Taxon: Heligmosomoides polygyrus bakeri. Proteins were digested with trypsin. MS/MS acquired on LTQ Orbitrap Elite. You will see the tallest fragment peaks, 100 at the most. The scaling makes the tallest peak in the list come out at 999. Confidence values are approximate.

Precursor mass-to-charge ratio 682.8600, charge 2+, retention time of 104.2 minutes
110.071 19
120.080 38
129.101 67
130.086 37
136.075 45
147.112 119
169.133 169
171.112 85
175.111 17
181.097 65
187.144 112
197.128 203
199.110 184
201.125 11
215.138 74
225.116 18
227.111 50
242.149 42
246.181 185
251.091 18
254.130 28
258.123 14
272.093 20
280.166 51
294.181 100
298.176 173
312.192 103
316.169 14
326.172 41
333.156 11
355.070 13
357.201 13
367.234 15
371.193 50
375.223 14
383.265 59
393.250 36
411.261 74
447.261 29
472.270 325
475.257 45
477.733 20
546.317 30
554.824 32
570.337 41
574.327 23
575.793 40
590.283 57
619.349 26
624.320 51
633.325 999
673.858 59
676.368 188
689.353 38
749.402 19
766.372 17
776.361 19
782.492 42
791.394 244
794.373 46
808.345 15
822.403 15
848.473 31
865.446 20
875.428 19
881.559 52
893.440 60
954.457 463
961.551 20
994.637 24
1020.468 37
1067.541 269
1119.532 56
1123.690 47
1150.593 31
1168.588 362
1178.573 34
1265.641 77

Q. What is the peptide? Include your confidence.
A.
#1 VPTLYDGFPEVK (prob. 99%)

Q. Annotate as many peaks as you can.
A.
- 633.325: y11 2+
- 954.457: y8
- 1168.588: y10
- 1067.541: y9
- 791.394: y7
- 197.128: b2
- 676.368: y6
- 246.181: y2
- 199.110: int PT
- 298.176: b3
- 169.133: a2
- 147.112: y1
- 187.144: int TL-CO
- 312.192: int PTL
- 294.181: int PTL-H2O
- 171.112: int PT-CO
- 1265.641: y11
- 411.261: b4
- 215.138: int TL
- 129.101: y1-H2O
- 181.097: int PT-H2O
- 893.440: b8
- 383.265: a4
- 673.858: prec-H2O 2+
- 590.283: int PTLYD
- 1119.532: b10
- 280.166: b3-H2O
- 624.320: y11-H2O 2+
- 475.257: int PTLY
- 136.075: Imm-Y
- 326.172: int PEV
- 575.793: y10-H2O 2+
- 689.353: b6
- 120.080: Imm-F
- 130.086: y1-NH3
- 393.250: b4-H2O
- 619.349: y5
- 574.327: b5
- 477.733: y8 2+
- 865.446: a8
- 875.428: b8-H2O
- 375.223: y3

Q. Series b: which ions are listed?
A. b2, b3, b4, b5, b6, b8 and b10.

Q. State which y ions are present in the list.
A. y1, y2, y3, y5, y6, y7, y8, y9, y10 and y11.